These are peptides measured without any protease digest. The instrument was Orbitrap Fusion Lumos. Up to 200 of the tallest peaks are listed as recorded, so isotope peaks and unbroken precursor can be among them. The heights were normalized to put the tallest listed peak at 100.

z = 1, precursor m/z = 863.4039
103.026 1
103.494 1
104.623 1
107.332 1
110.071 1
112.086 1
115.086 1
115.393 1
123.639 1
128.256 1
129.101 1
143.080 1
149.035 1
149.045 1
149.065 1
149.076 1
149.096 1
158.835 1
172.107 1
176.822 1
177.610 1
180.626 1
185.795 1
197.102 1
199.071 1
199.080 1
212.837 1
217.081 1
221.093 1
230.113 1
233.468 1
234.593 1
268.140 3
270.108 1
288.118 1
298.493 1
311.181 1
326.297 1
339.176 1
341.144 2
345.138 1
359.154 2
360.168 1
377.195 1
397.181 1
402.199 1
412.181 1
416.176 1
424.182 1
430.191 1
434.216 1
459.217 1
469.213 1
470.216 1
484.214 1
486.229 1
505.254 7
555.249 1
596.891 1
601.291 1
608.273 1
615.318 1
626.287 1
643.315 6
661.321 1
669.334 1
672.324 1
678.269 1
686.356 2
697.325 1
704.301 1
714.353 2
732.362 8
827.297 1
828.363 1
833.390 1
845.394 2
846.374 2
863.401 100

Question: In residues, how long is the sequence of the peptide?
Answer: It contains 9 residues.

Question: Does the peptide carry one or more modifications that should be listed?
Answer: No modifications to list.

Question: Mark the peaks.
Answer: 221.093 [y2 +AM], 377.195 [y3 +R], 434.216 [y4 +G], 505.254 [y5 +A], 143.080 [b2 +AA], 230.113 [b3 +S], 359.154 [b4 +E], 430.191 [b5 +A], 643.315 [b7 +GR], 714.353 [b8 +A], 704.301 [y7-NH3], 341.144 [b4-H2O], 412.181 [b5-H2O], 626.287 [b7-NH3], 697.325 [b8-NH3], 115.086 [a2], 402.199 [a5], 615.318 [a7], 686.356 [a8], 845.394 [prec-H2O], 846.374 [prec-NH3], 863.401 [prec], 199.071 [int. SE-H2O], 217.081 [int. SE], 270.108 [int. ASE-H2O], 288.118 [int. ASE], 345.138 [int. SEAG], 112.086 [R-NH3 immonium]

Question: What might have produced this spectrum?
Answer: {"AASEAGRAM": 0.99}

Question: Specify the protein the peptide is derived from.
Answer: Protein FAM50A (FAM50A, Q14320, Homo sapiens), residues 7 to 15.